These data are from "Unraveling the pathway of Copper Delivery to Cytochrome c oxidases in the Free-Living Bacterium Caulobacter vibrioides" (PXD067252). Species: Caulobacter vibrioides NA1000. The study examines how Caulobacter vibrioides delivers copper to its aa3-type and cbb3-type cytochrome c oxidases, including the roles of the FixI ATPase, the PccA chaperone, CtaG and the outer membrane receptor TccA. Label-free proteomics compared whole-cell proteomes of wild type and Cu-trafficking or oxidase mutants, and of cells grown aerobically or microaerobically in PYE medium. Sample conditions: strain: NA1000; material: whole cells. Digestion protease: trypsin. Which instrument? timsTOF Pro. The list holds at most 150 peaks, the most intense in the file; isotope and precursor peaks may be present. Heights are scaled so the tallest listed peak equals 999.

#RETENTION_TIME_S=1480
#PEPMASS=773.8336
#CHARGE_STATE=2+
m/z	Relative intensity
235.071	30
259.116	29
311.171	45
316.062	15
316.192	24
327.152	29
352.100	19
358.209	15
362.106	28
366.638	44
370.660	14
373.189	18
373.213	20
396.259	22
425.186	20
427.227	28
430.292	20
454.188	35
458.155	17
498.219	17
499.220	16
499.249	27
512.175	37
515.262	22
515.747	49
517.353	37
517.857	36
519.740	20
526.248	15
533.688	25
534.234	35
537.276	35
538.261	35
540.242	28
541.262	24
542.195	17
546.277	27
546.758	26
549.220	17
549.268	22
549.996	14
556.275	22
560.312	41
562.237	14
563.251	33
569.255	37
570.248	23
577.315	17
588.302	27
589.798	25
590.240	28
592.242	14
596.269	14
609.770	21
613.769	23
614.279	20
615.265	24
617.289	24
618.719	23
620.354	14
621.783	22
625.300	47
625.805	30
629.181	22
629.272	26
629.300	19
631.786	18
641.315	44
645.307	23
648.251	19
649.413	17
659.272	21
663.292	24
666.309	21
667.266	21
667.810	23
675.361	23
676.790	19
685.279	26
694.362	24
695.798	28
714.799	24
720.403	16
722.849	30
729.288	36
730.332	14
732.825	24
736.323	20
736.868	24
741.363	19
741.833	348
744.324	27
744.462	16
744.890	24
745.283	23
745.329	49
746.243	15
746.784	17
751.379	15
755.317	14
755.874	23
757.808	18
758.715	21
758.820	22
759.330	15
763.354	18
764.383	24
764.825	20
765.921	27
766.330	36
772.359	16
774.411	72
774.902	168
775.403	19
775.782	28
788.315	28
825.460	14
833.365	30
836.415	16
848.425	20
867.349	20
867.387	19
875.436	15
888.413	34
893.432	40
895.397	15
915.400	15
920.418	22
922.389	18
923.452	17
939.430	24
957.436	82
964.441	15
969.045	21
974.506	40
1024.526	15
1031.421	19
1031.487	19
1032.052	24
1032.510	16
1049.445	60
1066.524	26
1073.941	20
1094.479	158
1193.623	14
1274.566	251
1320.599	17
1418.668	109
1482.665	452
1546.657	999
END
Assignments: 641.315 -> y5, 957.436 -> y8, 1094.479 -> y9, 235.071 -> b2, 590.240 -> b5, 755.317 -> y6-NH3, 836.415 -> y7-CH4SO, 893.432 -> y8-CH4SO, 741.833 -> p-CH4SO++, 764.825 -> p-H2O++, 1546.657 -> p
Likeliest peptide: M[Oxidation]SAFHGQMGM[Oxidation]YVR, probability 0.85; M[Oxidation]SAFHGQM[Oxidation]GMYVR, probability 0.05
Modifications: oxidation on M1 and oxidation on M10
Calculated mass: 1545.6527 Da
Error: -0.0 ppm
Protein's organism: Caulobacter vibrioides
Measured neutral mass: 1545.653 Da